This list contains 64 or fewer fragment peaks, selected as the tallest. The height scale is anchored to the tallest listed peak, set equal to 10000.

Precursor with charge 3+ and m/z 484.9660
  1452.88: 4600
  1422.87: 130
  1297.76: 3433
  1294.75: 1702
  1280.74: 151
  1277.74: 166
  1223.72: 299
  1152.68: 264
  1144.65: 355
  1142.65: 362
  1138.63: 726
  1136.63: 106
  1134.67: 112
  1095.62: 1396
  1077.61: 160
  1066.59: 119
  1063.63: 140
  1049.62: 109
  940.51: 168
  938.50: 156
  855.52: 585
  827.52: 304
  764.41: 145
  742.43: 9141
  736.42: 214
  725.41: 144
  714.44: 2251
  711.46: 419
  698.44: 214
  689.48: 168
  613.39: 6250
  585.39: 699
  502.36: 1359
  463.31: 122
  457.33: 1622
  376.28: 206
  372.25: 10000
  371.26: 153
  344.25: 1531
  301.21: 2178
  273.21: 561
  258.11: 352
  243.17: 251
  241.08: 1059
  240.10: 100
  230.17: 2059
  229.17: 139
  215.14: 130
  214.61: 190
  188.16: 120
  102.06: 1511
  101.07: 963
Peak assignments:
376.28  y1
463.31  y2
1152.68  y7
301.21  b1
372.25  b2
1077.61  b7
1063.63  y6-H2O
1134.67  y7-H2O
273.21  a1
344.25  a2
1049.62  a7
1452.88  p
230.17  whole tag
Proposed peptides:
* [TMT6plex]-AAGGK[TMT6plex]M[Oxidation]SK[TMT6plex] | weak, 45%
* [TMT6plex]-AALQELLSK[TMT6plex] plus a sodium ion in place of a proton (+21.982 Da), site not determined | very weak, 15%
Another sequence also explains some of the peaks.
Neutral mass: 1451.876 Da

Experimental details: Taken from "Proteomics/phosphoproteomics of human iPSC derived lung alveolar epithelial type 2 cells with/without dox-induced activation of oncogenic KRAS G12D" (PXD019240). Source species: Homo sapiens. The sample: strain: iPSC line with NKX2-1 GFP and SFTPC tdTomato reporters; material: iPSC-derived alveolar epithelial type 2 cells; genotype: doxycycline-inducible KRAS G12D in AAVS1; extract: whole proteome; tmt mix: doxycycline vs vehicle. Proteins were digested with trypsin. Data acquired on Q Exactive HF-X. Fragments with a clear isotope pattern were recalculated as singly charged ions.